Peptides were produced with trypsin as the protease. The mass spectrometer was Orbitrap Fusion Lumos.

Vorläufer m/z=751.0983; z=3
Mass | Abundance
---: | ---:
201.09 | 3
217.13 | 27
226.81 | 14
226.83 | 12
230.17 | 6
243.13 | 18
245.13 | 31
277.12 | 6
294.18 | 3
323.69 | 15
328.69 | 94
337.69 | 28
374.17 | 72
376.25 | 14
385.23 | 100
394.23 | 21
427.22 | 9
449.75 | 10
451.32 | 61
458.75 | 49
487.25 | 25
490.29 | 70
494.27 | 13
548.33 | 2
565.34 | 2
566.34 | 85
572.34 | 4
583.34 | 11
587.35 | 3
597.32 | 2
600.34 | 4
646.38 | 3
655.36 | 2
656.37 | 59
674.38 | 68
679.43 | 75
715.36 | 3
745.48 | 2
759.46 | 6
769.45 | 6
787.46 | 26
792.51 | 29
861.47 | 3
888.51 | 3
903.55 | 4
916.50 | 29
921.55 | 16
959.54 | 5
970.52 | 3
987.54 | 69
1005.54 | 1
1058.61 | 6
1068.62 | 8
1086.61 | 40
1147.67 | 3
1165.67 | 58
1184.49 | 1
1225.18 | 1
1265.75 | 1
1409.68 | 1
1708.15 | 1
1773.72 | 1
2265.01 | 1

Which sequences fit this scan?
(tmtpro)-ANPSLEAVPFEILDK(tmtpro)
Confidence: confident, 99%

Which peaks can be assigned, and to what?
y_2 566.34
y_3 679.43
internal-PFE 374.17
b_2 490.29
b_7 987.54
b_4 674.38
y_1 451.32
b_4-H2O 656.37
y_7 1165.67
b_8 1086.61
internal-PF 245.13
b_6 916.50
y_4 792.51
internal-PF-CO 217.13
b_5 787.46
internal-PFEI 487.25
internal-LE 243.13
y_5 921.55
b_1 376.25
y_7 2+ 583.34
internal-PSLE 427.22
y_6 1068.62
a_5 759.46
b_5-H2O 769.45
internal-FE 277.12
a_8 1058.61
a_7 959.54
internal-PFEIL 600.34
y_5-H2O 903.55
internal-PFEILD 715.36
y_7-H2O 1147.67
internal-EA 201.09
a_6 888.51
a_4 646.38
b_3 587.35
b_7-NH3 970.52
y_2-H2O 548.33
internal-PSLEAV 597.32

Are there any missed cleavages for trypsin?
None present.